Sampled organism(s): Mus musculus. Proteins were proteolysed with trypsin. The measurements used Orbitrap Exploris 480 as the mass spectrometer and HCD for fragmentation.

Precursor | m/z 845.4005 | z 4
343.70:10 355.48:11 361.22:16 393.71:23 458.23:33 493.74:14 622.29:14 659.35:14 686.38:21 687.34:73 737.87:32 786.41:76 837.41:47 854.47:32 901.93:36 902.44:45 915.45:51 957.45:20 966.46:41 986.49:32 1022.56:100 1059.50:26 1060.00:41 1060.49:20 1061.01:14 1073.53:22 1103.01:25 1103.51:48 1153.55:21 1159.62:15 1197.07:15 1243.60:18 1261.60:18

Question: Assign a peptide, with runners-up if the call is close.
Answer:
1. RESSGGLVEASTSWEEAQGEEHPAPAPLDVSR | 0.99

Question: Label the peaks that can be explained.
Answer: 1022.56 [y10], 786.41 [b8], 687.34 [b7], 915.45 [b9], 1103.51 [y20^2 M+1], 837.41 [y16^2], 902.44 [y17^2 M+1], 1060.00 [y19^2 M+1], 966.46 [y18^2], 901.93 [y17^2], 458.23 [b9^2], 986.49 [b10], 737.87 [y14^2], 854.47 [y8], 1059.50 [y19^2], 1103.01 [y20^2], 393.71 [b8^2], 1073.53 [b11], 1153.55 [y21^2], 686.38 [y6], 957.45 [y18-H2O^2], 1243.60 [b13-H2O], 1261.60 [b13], 361.22 [y3], 1159.62 [y11], 1197.07 [y22^2], 659.35 [a7], 493.74 [b10^2], 343.70 [y6^2]

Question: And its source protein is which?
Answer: Guanine nucleotide exchange factor for Rab-3A (Rab3il1, Q8VDV3), residues 33 to 64.

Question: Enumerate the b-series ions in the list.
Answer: b7, b8, b9, b10, b11 and b13.